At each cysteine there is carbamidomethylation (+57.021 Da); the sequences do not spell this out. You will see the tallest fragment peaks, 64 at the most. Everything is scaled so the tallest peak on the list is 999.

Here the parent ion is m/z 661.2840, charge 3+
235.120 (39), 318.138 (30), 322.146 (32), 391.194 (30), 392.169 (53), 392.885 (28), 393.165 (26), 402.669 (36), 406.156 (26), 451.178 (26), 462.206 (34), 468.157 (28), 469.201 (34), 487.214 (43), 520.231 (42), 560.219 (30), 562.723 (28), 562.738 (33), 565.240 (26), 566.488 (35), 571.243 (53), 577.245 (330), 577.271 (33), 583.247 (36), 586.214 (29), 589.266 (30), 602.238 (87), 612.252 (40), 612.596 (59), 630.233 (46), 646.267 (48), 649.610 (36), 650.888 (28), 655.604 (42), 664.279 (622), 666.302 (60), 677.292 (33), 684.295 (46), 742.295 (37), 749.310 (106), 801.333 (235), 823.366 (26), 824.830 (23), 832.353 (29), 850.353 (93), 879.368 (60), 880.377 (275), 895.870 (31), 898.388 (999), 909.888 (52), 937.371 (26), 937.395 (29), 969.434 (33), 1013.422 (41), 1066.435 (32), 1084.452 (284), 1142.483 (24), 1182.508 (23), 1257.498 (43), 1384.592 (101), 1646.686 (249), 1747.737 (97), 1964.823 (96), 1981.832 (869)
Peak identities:
235.120  internal PH
318.138  b3-H2O
322.146  internal PHS
391.194  internal FDK
392.169  y7-H2O^2+
451.178  internal STFD
487.214  internal DKDQ
520.231  y4
560.219  y5-NH3
562.723  y10-NH3^2+
571.243  y10^2+
577.245  y5
583.247  y15^3+
646.267  y6-H2O
655.604  precursor-NH3^3+
664.279  y6
684.295  y12-NH3^2+
801.333  y7
823.366  b7-H2O
880.377  y8-H2O
898.388  y8
969.434  b8
1013.422  y9
1066.435  b9-H2O
1084.452  b9
1384.592  y12
1646.686  y14
1747.737  y15
1981.832  precursor
Suggested sequence: FSTFDKDQDPHSGNCAR [0.99]
Modifications: only the fixed ones; Precursor mass error: -4.2 ppm; Share of listed intensity explained: 77%; Backbone bonds with an ion: 10 of 16; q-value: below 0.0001; From protein: Microfibril associated protein 4 (LOC116058007, A0A8C9Y270); Order not fixed by the main ion series: F1-S2, F4-D5, K6-D7, N14-R17

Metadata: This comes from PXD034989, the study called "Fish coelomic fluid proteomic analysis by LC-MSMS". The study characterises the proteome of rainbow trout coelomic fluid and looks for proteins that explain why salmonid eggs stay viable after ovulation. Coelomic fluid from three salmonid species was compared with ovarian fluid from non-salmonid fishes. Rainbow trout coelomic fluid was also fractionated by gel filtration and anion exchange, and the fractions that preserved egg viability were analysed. Protease for the digest: trypsin. The instrument in this experiment was timsTOF Pro.